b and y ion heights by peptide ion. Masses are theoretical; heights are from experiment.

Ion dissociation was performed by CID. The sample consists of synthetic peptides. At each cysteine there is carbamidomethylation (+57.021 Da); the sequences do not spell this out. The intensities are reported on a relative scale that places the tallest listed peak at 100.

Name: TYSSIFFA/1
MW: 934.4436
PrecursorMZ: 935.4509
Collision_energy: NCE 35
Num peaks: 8
352.150 3 b(3)+
384.192 9 y(3)+
497.276 6 y(4)+
552.266 43 b(5)+
584.308 6 y(5)+
671.340 37 y(6)+
699.335 86 b(6)+
846.403 100 b(7)+

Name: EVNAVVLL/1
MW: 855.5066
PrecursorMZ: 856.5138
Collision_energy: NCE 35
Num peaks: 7
343.161 1 b(3)+
414.198 10 b(4)+
513.267 38 b(5)+
514.360 2 y(5)+
612.335 70 b(6)+
628.403 2 y(6)+
725.419 100 b(7)+

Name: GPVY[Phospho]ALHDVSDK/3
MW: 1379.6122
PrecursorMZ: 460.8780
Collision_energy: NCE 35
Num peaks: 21
147.113 2 y(1)+
155.081 7 b(2)+
254.150 3 b(3)+
262.140 1 y(2)+
349.172 2 y(3)+
350.667 6 y(6)++
407.209 5 y(7)++
409.683 14 b(7)++
448.240 15 y(4)+
467.197 3 b(8)++
497.180 2 b(4)+
516.731 2 b(9)++
560.247 3 b(10)++
563.267 9 y(5)+
564.242 50 y(9)++
568.217 3 b(5)+
613.776 100 y(10)++
617.761 21 b(11)++
662.303 1 y(11)++
681.301 3 b(6)+
700.326 3 y(6)+

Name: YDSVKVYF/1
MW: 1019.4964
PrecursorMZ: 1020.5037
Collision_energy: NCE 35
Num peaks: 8
366.130 3 b(3)+
465.198 9 b(4)+
556.313 9 y(4)+
593.293 16 b(5)+
655.381 2 y(5)+
692.361 100 b(6)+
742.413 12 y(6)+
855.425 85 b(7)+

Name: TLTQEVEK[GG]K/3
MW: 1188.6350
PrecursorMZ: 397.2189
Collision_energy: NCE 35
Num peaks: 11
195.129 2 y(2)++
215.139 15 b(2)+
309.184 4 y(4)++
389.251 5 y(2)+
437.735 1 y(6)++
488.259 100 y(7)++
518.293 17 y(3)+
544.801 2 y(8)++
573.288 8 b(5)+
617.362 3 y(4)+
746.404 4 y(5)+

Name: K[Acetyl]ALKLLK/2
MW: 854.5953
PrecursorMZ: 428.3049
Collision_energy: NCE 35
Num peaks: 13
147.113 23 y(1)+
242.150 25 b(2)+
260.197 13 y(2)+
298.710 2 b(5)++
343.252 1 y(6)++
355.234 28 b(3)+
373.281 13 y(3)+
483.329 12 b(4)+
501.376 15 y(4)+
596.413 35 b(5)+
614.460 51 y(5)+
685.497 15 y(6)+
709.497 100 b(6)+

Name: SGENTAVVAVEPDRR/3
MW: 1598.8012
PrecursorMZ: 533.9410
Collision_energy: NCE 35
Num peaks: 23
166.114 8 y(2)++
175.119 2 y(1)+
272.154 4 y(4)++
274.103 14 b(3)+
331.220 7 y(2)+
336.675 2 y(5)++
386.209 3 y(6)++
388.146 7 b(4)+
421.728 9 y(7)++
471.262 45 y(8)++
489.194 9 b(5)+
520.796 22 y(9)++
543.300 7 y(4)+
556.315 51 y(10)++
560.231 2 b(6)+
606.838 41 y(11)++
659.299 3 b(7)+
663.860 100 y(12)++
713.352 4 b(14)++
728.381 100 y(13)++
756.892 33 y(14)++
758.368 6 b(8)+
1269.596 3 b(13)+

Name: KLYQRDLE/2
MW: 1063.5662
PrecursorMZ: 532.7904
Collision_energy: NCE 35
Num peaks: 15
242.186 7 b(2)+
261.145 21 y(2)+
330.669 1 y(5)++
345.208 4 b(5)++
376.171 1 y(3)+
402.722 46 b(6)++
405.250 5 b(3)+
412.201 2 y(6)++
459.264 57 b(7)++
468.743 24 y(7)++
660.331 18 y(5)+
804.436 22 b(6)+
823.394 100 y(6)+
917.520 2 b(7)+
936.479 64 y(7)+

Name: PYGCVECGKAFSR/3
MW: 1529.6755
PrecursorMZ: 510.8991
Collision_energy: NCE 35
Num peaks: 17
261.123 7 b(2)+
262.151 1 y(2)+
318.145 2 b(3)+
409.219 3 y(3)+
413.205 8 y(7)++
478.175 4 b(4)+
480.257 8 y(4)+
527.261 5 y(9)++
577.244 2 b(5)+
607.276 5 y(10)++
608.352 1 y(5)+
635.787 100 y(11)++
665.373 3 y(6)+
706.286 2 b(6)+
717.319 48 y(12)++
825.404 4 y(7)+
954.446 2 y(8)+